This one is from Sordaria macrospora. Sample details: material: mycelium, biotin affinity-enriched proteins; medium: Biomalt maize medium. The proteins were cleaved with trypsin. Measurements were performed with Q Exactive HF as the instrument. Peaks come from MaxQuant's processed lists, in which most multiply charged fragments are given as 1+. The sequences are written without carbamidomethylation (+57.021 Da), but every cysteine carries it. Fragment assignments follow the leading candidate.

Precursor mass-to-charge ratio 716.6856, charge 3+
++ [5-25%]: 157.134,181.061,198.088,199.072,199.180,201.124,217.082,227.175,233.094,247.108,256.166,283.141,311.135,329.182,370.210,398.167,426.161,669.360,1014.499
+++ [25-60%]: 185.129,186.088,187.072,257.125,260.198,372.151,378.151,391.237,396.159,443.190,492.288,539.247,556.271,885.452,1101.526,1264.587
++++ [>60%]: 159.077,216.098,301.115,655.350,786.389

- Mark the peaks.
  y(2) (260.198), y(3) (391.237), y(4) (492.288), y(5) (655.350), y(6) (786.389), y(7) (885.452), y(8) (1014.499), y(9) (1101.526), y(10) (1264.587), b(2) (187.072), b(3) (301.115), b(4) (372.151), b(5) (443.190), b(6) (556.271), b(7) (669.360), b(5)-NH3 (426.161), b(6)-NH3 (539.247), a(2) (159.077), AL-CO internal (157.134), AL internal (185.129), AN internal (186.088), SQ-H2O internal (198.088), SQ[Deamidated]-H2O internal (199.072), LL-CO internal (199.180), LS internal (201.124), SQ internal (216.098), SQ[Deamidated] internal (217.082), LL internal (227.175), TM internal (233.094), AAL internal (256.166), ANA internal (257.125), LSQ internal (329.182), NAAL internal (370.210), MYT-H2O internal (378.151), MYT internal (396.159)

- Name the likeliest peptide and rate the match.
  DANAALLSQYSQ[Deamidated]VMYTMLK
Estimated probability: 0.99
Other possibilities: none

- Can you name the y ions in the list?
  y2, y3, y4, y5, y6, y7, y8, y9 and y10.

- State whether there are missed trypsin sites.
  None.